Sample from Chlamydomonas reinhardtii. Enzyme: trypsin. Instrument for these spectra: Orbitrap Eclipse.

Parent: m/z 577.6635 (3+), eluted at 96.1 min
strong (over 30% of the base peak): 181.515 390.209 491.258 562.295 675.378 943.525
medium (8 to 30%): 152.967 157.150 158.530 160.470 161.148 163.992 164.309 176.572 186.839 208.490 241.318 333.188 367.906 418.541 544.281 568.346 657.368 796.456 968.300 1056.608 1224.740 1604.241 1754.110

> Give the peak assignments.
333.19: y3 | 390.21: y4 | 491.26: y5 | 562.30: y6 | 675.38: y7 | 568.35: b6 | 796.46: b8 | 943.53: b9 | 1056.61: b10 | 544.28: y6-H2O | 657.37: y7-H2O

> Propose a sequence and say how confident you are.
AAAQLLLDFLLATGGTR, 0.99

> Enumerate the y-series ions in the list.
y3, y4, y5, y6 and y7.

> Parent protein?
Uncharacterized protein (CHLRE_16g683147v5, A0A2K3CW18), residues 870 to 886.

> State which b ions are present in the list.
b6, b8, b9 and b10.

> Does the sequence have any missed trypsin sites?
None.